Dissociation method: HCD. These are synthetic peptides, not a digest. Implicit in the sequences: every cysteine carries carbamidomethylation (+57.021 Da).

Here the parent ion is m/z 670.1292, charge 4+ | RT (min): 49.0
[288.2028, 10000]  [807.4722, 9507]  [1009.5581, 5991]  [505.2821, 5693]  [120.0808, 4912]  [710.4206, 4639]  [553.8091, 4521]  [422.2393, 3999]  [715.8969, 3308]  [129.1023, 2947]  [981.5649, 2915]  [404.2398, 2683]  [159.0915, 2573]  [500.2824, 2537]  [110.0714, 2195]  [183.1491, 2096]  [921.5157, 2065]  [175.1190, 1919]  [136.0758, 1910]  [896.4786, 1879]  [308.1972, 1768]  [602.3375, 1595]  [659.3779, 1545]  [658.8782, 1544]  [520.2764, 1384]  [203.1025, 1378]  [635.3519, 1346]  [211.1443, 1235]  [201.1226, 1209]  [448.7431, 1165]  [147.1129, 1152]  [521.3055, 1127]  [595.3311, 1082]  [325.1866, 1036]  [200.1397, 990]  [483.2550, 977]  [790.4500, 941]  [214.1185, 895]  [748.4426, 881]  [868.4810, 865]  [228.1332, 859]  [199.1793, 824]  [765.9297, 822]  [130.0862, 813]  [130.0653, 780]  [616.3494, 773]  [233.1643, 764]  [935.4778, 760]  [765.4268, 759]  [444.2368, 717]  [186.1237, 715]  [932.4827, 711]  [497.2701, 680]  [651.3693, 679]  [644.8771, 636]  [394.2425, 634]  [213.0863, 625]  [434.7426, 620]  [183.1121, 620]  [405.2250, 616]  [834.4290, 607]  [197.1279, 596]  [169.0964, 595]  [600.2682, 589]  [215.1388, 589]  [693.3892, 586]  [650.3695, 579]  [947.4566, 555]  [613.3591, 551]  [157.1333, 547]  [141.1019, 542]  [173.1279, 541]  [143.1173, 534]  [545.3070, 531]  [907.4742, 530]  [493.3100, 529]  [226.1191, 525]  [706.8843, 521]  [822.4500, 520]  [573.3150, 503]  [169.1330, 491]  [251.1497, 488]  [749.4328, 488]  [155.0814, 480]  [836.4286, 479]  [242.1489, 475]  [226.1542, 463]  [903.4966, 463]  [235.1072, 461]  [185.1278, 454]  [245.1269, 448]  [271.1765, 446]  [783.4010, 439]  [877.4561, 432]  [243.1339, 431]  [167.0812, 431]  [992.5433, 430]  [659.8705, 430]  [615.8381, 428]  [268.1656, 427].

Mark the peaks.
y1 = 175.1190, y2 = 288.2028, y4 = 500.2824, y6 = 710.4206, y7 = 807.4722, y7^2 = 404.2398, y8 = 921.5157, b2 = 201.1226, b5 = 595.3311, b8 = 896.4786, b8^2 = 448.7431, b9 = 1009.5581, b9^2 = 505.2821, b10^2 = 553.8091, b11^2 = 602.3375, b12^2 = 658.8782, b13^2 = 715.8969, b14^2 = 765.4268, b15^2 = 822.4500, y2-17 = 271.1765, y4-17 = 483.2550, y6-17 = 693.3892, y7-17 = 790.4500, y8-18 = 903.4966, b2-18 = 183.1121, b12-17^2 = 650.3695, a2 = 173.1279, a8 = 868.4810, a9 = 981.5649, int PG = 155.0814, int LP-28 = 183.1491, int NV-28 = 186.1237, int LN-28 = 200.1397, int LP = 211.1443, int PD = 213.0863, int NV = 214.1185, int LN = 228.1332, int LPP = 308.1972, int PLN = 325.1866, int PPLN = 422.2393, int PPIPD = 520.2764, int PPLNV = 521.3055, int PPLNVN = 635.3519, immonium H = 110.0714, immonium F = 120.0808, b12^2 isotope = 659.3779, b14^2 isotope = 765.9297

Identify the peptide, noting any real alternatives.
ISHTRPGFLPPLNVNLNPPIPDIR, 99%

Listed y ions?
y1, y2, y4, y6, y7 and y8.

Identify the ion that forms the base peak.
The ion observed at m/z 288.2028 is y2. It represents the last 2 residues (IR), charge 1+.